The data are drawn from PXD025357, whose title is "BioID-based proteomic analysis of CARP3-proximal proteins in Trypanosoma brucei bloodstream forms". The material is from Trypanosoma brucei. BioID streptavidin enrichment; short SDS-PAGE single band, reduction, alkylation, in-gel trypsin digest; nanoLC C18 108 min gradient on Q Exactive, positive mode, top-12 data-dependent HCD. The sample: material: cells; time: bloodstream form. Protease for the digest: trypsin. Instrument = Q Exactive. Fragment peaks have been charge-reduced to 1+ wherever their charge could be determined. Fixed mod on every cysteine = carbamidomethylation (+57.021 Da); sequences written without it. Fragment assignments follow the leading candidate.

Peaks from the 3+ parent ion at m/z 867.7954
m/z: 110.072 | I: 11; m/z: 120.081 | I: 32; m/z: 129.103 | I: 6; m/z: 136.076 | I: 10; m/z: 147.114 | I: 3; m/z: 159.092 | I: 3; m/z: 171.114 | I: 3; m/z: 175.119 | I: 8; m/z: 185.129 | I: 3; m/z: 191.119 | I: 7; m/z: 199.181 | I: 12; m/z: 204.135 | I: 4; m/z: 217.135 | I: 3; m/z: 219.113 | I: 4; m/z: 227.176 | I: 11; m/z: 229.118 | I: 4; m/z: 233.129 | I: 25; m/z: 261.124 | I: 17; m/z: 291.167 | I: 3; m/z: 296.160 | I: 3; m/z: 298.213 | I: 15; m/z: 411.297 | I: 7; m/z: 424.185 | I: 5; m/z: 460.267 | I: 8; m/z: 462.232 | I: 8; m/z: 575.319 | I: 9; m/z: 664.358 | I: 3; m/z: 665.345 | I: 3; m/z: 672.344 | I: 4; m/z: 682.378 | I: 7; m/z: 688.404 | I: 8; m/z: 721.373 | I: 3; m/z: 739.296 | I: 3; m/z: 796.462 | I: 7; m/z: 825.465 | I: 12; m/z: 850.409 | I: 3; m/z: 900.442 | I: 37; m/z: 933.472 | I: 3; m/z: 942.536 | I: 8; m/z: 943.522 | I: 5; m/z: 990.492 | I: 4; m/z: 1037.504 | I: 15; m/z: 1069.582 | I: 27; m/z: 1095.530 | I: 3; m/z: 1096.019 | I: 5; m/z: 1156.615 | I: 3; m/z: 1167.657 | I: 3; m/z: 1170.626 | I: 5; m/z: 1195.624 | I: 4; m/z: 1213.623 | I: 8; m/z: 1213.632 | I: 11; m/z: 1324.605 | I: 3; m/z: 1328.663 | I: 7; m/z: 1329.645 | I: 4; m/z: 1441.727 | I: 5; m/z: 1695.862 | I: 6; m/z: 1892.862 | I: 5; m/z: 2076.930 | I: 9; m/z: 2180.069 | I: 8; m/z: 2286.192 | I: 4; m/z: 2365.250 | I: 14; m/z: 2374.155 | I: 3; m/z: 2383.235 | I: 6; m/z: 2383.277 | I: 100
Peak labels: y1 +K 147.114 | y2 +G 204.135 | y3 +S 291.167 | y5 +GN 462.232 | y6 +L 575.319 | y7 +L 688.404 | y8 +H 825.465 | y10 +PF 1069.582 | y11 +S 1156.615 | y12 +G 1213.632 | y13 +D 1328.663 | y14²⁺ +I 721.373 | y22 2286.192 | y23 +P 2383.277 | b2 +FA 219.113 | y1-H2O 129.103 | y12-H2O 1195.624 | y23-H2O 2365.250 | a2 191.119 | int LG 171.114 | int LL-CO 199.181 | int LL 227.176 | int ID 229.118 | int PPT 296.160 | immonium H 110.072 | immonium F 120.081
Shortlist:
- FAPPTTATLLFIDGSPFHLLGNSGK, 0.99
Chemical formula: C122H185N29O34 | Monoisotopic mass: 2600.3639 Da | Precursor error: +0.2 ppm | Explained intensity: 53% | Cleavages seen: 14 of 24 | Protein match: Cleavage and polyadenylation specificity factor subunit 2 (Tb11.03.0910, Q387M8) | Protein positions: 203-227 | Protein's organism: Trypanosoma brucei | Order taken from the database: F1-A2, P4-F11, P16-F17, G21-N22